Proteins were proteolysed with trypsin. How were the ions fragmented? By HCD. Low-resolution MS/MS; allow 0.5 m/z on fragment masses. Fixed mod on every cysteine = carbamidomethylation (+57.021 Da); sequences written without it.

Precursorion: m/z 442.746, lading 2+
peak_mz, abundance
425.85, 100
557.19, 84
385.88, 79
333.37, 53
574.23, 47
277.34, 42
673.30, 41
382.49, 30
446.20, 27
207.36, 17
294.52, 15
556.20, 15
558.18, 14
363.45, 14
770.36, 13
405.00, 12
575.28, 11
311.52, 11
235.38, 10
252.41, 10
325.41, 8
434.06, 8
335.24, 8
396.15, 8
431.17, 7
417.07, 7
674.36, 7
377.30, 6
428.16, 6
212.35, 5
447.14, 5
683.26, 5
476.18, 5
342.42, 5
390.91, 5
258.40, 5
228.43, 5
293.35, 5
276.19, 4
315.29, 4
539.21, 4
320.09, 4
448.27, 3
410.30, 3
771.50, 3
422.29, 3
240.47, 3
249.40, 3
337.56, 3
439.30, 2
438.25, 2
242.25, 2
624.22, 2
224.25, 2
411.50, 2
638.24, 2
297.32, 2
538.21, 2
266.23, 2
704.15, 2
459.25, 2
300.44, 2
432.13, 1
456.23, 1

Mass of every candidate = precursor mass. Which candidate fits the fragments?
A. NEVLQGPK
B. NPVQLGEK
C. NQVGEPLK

Choose B, NPVQLGEK.

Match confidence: firm
Explained peaks: y5-NH3 (557.19); y7++ (385.88); y5 (574.23); y6 (673.30); y4 (446.20); y5-H2O (556.20); y5-NH3 isotope (558.18); y7 (770.36); y5 isotope (575.28); y6 isotope (674.36); y4-H2O (428.16); y4 isotope (447.14); y2 (276.19); y7 isotope (771.50); b4 (439.30)